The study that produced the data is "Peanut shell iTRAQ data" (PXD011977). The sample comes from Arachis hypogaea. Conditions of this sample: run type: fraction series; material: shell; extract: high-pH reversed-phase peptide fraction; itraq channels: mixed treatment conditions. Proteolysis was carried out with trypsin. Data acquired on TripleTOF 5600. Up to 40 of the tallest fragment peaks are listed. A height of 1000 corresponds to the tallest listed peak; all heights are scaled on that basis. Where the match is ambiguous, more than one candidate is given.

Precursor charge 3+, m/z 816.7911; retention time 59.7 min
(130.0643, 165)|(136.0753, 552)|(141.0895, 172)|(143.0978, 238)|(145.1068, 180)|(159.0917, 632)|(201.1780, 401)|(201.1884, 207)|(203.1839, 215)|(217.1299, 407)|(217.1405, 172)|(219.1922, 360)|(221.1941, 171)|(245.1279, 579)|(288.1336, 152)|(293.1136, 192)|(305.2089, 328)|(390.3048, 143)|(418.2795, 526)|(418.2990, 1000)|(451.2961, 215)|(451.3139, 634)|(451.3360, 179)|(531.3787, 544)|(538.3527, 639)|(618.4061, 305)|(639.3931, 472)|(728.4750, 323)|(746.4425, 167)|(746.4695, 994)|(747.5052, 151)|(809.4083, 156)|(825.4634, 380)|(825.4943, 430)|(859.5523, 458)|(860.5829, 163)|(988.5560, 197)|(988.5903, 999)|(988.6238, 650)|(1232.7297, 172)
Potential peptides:
1. [iTRAQ8plex]-ILSQIEPFVYEWTSK[iTRAQ8plex] (secure)
Modifications: an iTRAQ 8-plex tag on the N-terminus and an iTRAQ 8-plex tag on K15 | Chemical formula: C102[13C]14H178N24[15N]2O31 | Theoretical neutral mass: 2447.3562 Da | Intensity explained: 63% | Cleavages seen: 11 of 14 | Observed mass: 2447.351 Da
Ion assignments:
136.0753	Y immonium
159.0917	W immonium
245.1279	int. PF
288.1336	int. WT
293.1136	int. YE
305.2089	tag ion
390.3048	a(1)
418.2990	b(1)
451.3139	y(1)
531.3787	b(2)
538.3527	y(2)
618.4061	b(3)
639.3931	y(3)
728.4750	b(4)-H2O
746.4695	b(4)
825.4634	y(4)
859.5523	b(5)
988.5903	b(6)
1232.7297	b(8)